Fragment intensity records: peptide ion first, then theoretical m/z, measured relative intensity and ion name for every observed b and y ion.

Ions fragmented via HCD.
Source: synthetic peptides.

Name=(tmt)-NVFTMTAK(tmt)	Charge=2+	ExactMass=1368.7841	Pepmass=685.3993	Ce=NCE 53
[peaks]
344.2131 = 1.000 <b1>
376.2757 = 0.120 <y1>
443.2816 = 0.260 <b2>
447.3128 = 0.070 <y2>
548.3605 = 0.030 <y3>
590.3500 = 0.120 <b3>
691.3976 = 0.040 <b4>
//

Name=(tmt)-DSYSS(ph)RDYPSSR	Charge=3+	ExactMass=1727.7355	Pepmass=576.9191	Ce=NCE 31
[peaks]
175.1190 = 0.800 <y1>
223.6215 = 0.140 <y4++>
262.1510 = 0.090 <y2>
345.1971 = 0.450 <b1>
349.1830 = 0.100 <y3>
432.2292 = 0.370 <b2>
440.7172 = 0.130 <y7++>
446.2358 = 1.000 <y4>
595.2925 = 0.520 <b3>
609.2991 = 0.820 <y5>
682.3245 = 0.080 <b4>
724.3260 = 0.400 <y6>
//

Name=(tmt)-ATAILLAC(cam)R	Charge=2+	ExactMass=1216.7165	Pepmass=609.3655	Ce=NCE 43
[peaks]
175.1190 = 0.530 <y1>
301.2073 = 0.290 <b1>
335.1496 = 0.110 <y2>
402.2550 = 0.300 <b2>
406.1867 = 0.120 <y3>
473.2921 = 0.790 <b3>
519.2708 = 0.110 <y4>
586.3762 = 1.000 <b4>
632.3549 = 0.100 <y5>
699.4603 = 0.570 <b5>
745.4389 = 0.060 <y6>
812.5443 = 0.120 <b6>
816.4760 = 0.070 <y7>
883.5814 = 0.020 <b7>
917.5237 = 0.120 <y8>
//

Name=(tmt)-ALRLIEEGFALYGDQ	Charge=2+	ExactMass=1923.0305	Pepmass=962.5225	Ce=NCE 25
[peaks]
147.0764 = 0.080 <y1>
262.1034 = 0.050 <y2>
301.2073 = 0.030 <b1>
319.1248 = 0.060 <y3>
414.2914 = 0.010 <b2>
482.1881 = 0.240 <y4>
527.8265 = 0.050 <b7++>
570.3925 = 0.020 <b3>
595.2722 = 0.070 <y5>
629.8715 = 0.050 <b9++>
665.3900 = 0.210 <b10++>
666.3093 = 0.040 <y6>
683.4766 = 0.010 <b4>
721.9321 = 0.580 <b11++>
796.5606 = 0.070 <b5>
803.4637 = 0.550 <b12++>
831.9745 = 0.190 <b13++>
870.3992 = 0.030 <y8>
889.4879 = 1.000 <b14++>
925.6032 = 0.070 <b6>
999.4418 = 0.020 <y9>
1054.6458 = 0.080 <b7>
1111.6672 = 0.010 <b8>
1128.4844 = 0.020 <y10>
1258.7357 = 0.050 <b9>
1329.7728 = 0.090 <b10>
1442.8568 = 0.140 <b11>
1605.9202 = 0.030 <b12>
//

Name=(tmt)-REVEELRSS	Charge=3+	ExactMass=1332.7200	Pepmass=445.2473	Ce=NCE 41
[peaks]
106.0499 = 0.180 <y1>
193.0819 = 0.120 <y2>
193.6393 = 0.320 <b1++>
258.1606 = 0.170 <b2++>
307.6948 = 0.090 <b3++>
349.1830 = 0.090 <y3>
372.2161 = 0.440 <b4++>
386.2713 = 0.050 <b1>
436.7374 = 1.000 <b5++>
462.2671 = 0.650 <y4>
493.2794 = 0.230 <b6++>
591.3097 = 0.430 <y5>
720.3522 = 0.370 <y6>
743.4249 = 0.120 <b4>
819.4207 = 0.150 <y7>
872.4675 = 0.200 <b5>
948.4633 = 0.130 <y8>
985.5516 = 0.040 <b6>
//

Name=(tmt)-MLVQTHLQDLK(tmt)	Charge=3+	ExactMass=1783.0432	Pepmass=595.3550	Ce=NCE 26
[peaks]
361.2107 = 0.030 <b1>
366.7263 = 0.020 <y4++>
376.2757 = 0.240 <y1>
423.2683 = 0.070 <y5++>
470.2678 = 1.000 <b6++>
474.2948 = 0.030 <b2>
489.3598 = 0.350 <y2>
491.7978 = 0.190 <y6++>
526.8098 = 0.640 <b7++>
542.3217 = 0.080 <y7++>
573.3632 = 0.090 <b3>
590.8391 = 0.520 <b8++>
604.3867 = 0.490 <y3>
648.3526 = 0.460 <b9++>
655.8851 = 0.020 <y9++>
701.4218 = 0.140 <b4>
704.8947 = 0.150 <b10++>
712.4271 = 0.060 <y10++>
732.4453 = 0.840 <y4>
802.4694 = 0.340 <b5>
845.5294 = 0.470 <y5>
939.5283 = 0.100 <b6>
982.5883 = 0.030 <y6>
1083.6360 = 0.020 <y7>
//

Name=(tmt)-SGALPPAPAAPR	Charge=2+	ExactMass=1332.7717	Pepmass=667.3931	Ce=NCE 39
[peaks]
175.1190 = 0.110 <y1>
272.1717 = 0.170 <y2>
317.2022 = 0.170 <b1>
340.1979 = 0.010 <y7++>
343.2088 = 0.060 <y3>
374.2237 = 0.190 <b2>
388.7243 = 0.080 <y8++>
414.2459 = 0.020 <y4>
445.2608 = 1.000 <b3>
511.2987 = 0.160 <y5>
558.3448 = 0.940 <b4>
582.3358 = 0.030 <y6>
655.3976 = 0.060 <b5>
679.3886 = 0.150 <y7>
776.4413 = 0.660 <y8>
823.4875 = 0.150 <b7>
889.5254 = 0.070 <y9>
960.5625 = 0.030 <y10>
991.5774 = 0.020 <b9>
1017.5840 = 0.080 <y11>
1062.6145 = 0.030 <b10>
//

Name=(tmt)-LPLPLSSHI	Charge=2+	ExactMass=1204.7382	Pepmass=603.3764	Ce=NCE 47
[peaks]
269.1608 = 0.360 <y2>
343.2543 = 0.970 <b1>
356.1928 = 0.060 <y3>
440.3070 = 0.300 <b2>
443.2249 = 0.040 <y4>
553.3911 = 1.000 <b3>
650.4438 = 0.020 <b4>
653.3617 = 0.040 <y6>
763.5280 = 0.050 <b5>
850.5599 = 0.040 <b6>
//